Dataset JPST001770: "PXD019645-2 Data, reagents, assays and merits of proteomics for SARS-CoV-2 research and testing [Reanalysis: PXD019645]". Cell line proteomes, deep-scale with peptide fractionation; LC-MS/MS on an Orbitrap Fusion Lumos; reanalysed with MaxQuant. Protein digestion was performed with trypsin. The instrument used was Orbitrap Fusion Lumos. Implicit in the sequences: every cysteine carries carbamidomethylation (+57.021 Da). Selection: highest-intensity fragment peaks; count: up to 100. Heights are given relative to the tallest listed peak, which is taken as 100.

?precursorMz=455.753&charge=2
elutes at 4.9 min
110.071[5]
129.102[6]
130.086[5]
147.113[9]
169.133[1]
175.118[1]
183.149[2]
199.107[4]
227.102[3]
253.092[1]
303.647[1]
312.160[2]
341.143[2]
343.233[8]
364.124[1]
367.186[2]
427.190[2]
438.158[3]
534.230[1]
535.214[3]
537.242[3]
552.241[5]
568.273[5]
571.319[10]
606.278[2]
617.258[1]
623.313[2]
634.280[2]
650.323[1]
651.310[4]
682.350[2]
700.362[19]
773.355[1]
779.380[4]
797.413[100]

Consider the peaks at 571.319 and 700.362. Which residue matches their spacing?
Observed difference: 129.043. Matching residue: glutamate (E). Residue mass: 129.043.

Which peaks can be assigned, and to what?
y1 = 147.113, y3 = 343.233, y5 = 571.319, y6 = 700.362, y7 = 797.413, b5 = 568.273, y1-H2O = 129.102, y1-NH3 = 130.086, y6-H2O = 682.350, a2 = 183.149, int. PE-CO = 199.107, int. PE = 227.102, int. PEN = 341.143, int. PENNP = 552.241, int. PENNPV = 651.310

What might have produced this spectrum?
IPENNPVK
Conf.: very strong, 99%
Close rivals: none found

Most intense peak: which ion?
m/z 797.413: y7, the last 7 residues (PENNPVK), charge 1+.